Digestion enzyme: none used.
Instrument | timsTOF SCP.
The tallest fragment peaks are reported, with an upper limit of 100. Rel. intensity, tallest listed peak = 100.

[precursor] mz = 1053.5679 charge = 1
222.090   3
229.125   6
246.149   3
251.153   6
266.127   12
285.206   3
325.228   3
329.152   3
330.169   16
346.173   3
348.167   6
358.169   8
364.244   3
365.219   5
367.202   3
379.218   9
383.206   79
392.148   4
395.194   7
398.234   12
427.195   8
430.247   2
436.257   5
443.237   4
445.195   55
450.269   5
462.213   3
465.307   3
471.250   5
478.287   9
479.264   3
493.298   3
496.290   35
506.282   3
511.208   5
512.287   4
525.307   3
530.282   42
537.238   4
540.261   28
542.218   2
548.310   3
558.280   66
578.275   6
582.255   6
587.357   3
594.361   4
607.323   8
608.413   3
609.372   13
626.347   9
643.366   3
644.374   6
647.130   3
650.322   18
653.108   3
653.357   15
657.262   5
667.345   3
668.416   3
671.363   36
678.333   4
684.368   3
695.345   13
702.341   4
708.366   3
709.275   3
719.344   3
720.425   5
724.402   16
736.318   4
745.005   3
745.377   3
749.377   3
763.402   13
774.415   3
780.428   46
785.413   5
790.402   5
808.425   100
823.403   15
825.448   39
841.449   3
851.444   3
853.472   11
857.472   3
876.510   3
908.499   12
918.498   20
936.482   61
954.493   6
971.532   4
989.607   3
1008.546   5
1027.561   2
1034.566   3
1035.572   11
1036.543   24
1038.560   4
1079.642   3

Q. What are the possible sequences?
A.
1. SLEDILHQV	secure, 99%

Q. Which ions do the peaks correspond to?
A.
  246.149 y2
  251.153 internal-LH
  266.127 internal-HQ
  330.169 b3
  383.206 y3
  445.195 b4
  471.250 internal-LEDI
  478.287 y4-H2O
  479.264 y4-NH3
  496.290 y4
  530.282 a5
  558.280 b5
  609.372 y5
  643.366 a6
  653.357 b6-H2O
  671.363 b6
  724.402 y6
  780.428 a7
  808.425 b7
  908.499 a8
  936.482 b8
  1036.543 prec-NH3

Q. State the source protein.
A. Fibrinogen gamma chain (FGG, P02679), residues 68 to 76.